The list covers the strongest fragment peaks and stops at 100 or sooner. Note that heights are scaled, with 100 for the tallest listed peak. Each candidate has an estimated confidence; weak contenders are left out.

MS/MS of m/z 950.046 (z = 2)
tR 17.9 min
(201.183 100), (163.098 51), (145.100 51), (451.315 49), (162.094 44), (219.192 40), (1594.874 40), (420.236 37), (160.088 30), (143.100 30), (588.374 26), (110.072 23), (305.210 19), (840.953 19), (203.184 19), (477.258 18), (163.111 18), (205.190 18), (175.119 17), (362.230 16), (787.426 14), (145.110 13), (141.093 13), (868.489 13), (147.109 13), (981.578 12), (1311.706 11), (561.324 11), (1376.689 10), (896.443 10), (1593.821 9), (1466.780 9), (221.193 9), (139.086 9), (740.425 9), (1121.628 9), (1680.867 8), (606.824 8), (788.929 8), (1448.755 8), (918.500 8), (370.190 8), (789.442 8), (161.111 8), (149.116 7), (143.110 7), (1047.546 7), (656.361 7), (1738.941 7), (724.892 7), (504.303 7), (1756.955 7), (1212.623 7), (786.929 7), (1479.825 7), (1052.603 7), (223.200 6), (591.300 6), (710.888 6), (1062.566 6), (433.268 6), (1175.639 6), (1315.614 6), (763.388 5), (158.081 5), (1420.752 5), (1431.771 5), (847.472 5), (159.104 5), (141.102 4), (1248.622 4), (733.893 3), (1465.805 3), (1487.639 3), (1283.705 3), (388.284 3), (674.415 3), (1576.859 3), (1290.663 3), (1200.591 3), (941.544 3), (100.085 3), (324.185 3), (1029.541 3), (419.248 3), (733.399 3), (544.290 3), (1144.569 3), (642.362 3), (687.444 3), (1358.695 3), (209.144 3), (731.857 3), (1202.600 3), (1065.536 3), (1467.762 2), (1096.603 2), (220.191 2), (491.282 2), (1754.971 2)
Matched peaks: 451.315 = y_1; 420.236 = b_1; 588.374 = y_2; 110.072 = imm. H; 305.210 = whole tag; 981.578 = b_3; 1311.706 = b_6; 740.425 = y_7^2; 606.824 = b_5^2; 1448.755 = b_7; 918.500 = y_5; 1047.546 = y_6; 656.361 = b_6^2; 724.892 = b_7^2; 1212.623 = b_5; 1479.825 = y_7; 1052.603 = b_4; 847.472 = y_4; 1029.541 = y_6-H2O; 687.444 = y_3
Candidate sequences:
1. (itraq8)-DK(itraq8)EAC(cam)VHK(itraq8)	very strong, 99%
Elemental formula: C61[13C]21H139N22[15N]3O23S | Theoretical neutral mass: 1898.0812 Da | Protein: Serotransferrin (TF, P02787)

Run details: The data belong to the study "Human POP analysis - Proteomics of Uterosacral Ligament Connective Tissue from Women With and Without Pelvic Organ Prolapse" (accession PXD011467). This one is from Homo sapiens. Tissue ground in liquid nitrogen, extracted in SDS/DTT/Tris buffer at 95 °C with sonication, tryptic digestion, iTRAQ labelling, LC-MS/MS on a Q Exactive. Sample details: material: uterosacral ligament connective tissue. The protease used was trypsin. Recorded on Q Exactive.